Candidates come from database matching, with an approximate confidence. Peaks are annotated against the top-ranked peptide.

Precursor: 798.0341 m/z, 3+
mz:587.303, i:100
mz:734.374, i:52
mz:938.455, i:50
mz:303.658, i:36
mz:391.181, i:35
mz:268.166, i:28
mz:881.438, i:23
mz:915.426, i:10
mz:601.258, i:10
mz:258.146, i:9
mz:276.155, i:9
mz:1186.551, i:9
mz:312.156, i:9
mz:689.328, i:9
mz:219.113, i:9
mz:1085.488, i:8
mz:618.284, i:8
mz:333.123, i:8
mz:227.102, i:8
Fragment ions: y2 +EK at 276.155, y3 +D at 391.181, y5 +PV at 587.303, y6 +F at 734.374, y7 +F at 881.438, y8 +G at 938.455, y9 +M(ox) at 1085.488, y10 +T at 1186.551, b6 at 618.284, b7 +A at 689.328, b9 +PE at 915.426, y2-H2O at 258.146, b3-H2O at 268.166, b6-NH3 at 601.258, PE internal at 227.102, PVD internal at 312.156, ANM(ox) internal at 333.123
Sequences that fit:
  ATIANM(ox)APEYGATM(ox)GFFPVDEK, 99%
Modifications: oxidation on M6 and oxidation on M14
Molecular formula: C106H158N24O35S2
Calculated monoisotopic mass: 2391.0763 Da
Intensity explained: 90%
Bonds covered: 11 of 21
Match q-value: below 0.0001
Order not shown by the fragments: A1-M6, P8-E9, Y10-A12, P18-V19, E21-K22

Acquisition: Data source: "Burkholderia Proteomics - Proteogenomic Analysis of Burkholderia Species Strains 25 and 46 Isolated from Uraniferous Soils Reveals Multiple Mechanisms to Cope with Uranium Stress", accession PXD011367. The sample was obtained from Burkholderia sp. H5.7(2011). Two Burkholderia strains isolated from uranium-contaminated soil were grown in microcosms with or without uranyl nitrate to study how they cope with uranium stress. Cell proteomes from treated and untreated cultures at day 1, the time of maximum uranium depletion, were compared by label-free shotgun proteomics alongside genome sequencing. The sample: strain: SRS-46; genome: SAMN08567954; material: cells; treatment: untreated (no uranium); dose: 0 µM uranium; time: 1 day; medium: 4 M medium with 0.04% yeast extract. Digestion enzyme: trypsin. Instrument for these spectra: Q Exactive.